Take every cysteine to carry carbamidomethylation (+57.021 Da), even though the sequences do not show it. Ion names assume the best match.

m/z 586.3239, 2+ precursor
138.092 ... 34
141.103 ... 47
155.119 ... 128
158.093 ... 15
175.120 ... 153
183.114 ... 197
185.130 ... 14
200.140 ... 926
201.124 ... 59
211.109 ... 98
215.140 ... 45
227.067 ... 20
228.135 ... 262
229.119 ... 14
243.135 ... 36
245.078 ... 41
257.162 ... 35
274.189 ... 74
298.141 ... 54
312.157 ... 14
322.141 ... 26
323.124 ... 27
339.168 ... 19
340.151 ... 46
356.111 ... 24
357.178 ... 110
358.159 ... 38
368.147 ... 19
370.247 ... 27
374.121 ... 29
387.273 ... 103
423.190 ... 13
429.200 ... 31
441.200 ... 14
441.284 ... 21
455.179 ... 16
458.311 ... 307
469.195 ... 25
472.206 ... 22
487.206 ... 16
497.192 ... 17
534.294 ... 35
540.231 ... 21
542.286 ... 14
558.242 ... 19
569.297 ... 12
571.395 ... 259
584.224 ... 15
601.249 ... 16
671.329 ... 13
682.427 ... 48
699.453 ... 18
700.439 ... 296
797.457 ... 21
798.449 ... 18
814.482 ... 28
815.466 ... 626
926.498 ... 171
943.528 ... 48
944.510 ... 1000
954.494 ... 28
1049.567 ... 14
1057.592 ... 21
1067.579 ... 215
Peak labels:
- y1+ +R, 175.120
- y2+ +V, 274.189
- y3+ +L, 387.273
- y4+ +A, 458.311
- y5+ +I, 571.395
- y6+ +Q(+0.98), 700.439
- y7+ +D, 815.466
- y8+ +E, 944.510
- y9+ +L, 1057.592
- b2+ +NL, 228.135
- b3+ +E, 357.178
- b4+ +D, 472.206
- b5+ +Q(+0.98), 601.249
- y1-NH3+, 158.093
- y2-NH3+, 257.162
- y3-NH3+, 370.247
- y4-NH3+, 441.284
- y7-H2O+, 797.457
- y8-H2O+, 926.498
- b2-NH3+, 211.109
- b3-H2O+, 339.168
- b3-NH3+, 340.151
- b4-NH3+, 455.179
- b5-NH3+, 584.224
- a2+, 200.140
- IA internal, 185.130
- LE-CO internal, 215.140
- ED-H2O internal, 227.067
- LE internal, 243.135
- ED internal, 245.078
- EDQ(+0.98)-H2O internal, 356.111
- EDQ(+0.98) internal, 374.121
- DQ(+0.98)IA internal, 429.200
- LEDQ(+0.98) internal, 487.206
Candidates:
#1 NLEDQ(+0.98)IALVR 99%
Mods: deamidation on Q5; Formula: C50H86N14O18; Calculated monoisotopic mass: 1170.6245 Da; Share of listed intensity explained: 80%; Taxon: Homo sapiens

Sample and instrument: The sample analysed here came from Homo sapiens. The protein sample was treated with trypsin for digestion. The experiment used HCD for fragmentation.